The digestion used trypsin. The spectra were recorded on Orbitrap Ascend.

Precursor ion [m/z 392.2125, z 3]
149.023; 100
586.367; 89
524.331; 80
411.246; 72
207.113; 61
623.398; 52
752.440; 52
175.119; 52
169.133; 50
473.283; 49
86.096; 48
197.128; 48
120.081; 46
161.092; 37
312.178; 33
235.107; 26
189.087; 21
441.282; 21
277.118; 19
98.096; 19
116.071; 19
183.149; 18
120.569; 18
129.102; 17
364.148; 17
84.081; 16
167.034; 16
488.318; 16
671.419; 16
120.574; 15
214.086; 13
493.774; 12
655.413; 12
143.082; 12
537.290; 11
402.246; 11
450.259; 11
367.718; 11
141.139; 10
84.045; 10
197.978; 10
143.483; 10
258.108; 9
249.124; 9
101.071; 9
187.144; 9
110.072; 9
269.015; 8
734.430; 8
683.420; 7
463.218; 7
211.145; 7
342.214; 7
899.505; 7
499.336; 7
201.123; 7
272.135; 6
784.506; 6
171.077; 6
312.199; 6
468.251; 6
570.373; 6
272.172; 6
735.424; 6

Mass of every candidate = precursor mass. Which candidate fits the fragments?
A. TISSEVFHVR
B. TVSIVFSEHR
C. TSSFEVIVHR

TSSFEVIVHR (C). In terms of matched b and y ions, the counts are 3 for A, 4 for B and 12 for C.

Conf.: 99%
Identified fragments:
  84.045 E-H2O immonium
  86.096 L/I immonium
  110.072 H immonium
  120.081 F immonium
  161.092 a2
  171.077 b2-H2O
  175.119 y1
  189.087 b2
  207.113 internal SF-CO
  235.107 internal SF
  249.124 internal FE-CO
  258.108 b3-H2O
  277.118 internal FE
  312.178 y2
  312.199 y5²⁺
  364.148 internal SFE
  367.718 y6-H2O²⁺
  411.246 y3
  450.259 y7²⁺
  463.218 internal SFEV
  493.774 y8²⁺
  524.331 y4
  537.290 y9²⁺
  623.398 y5
  734.430 y6-H2O
  752.440 y6
  899.505 y7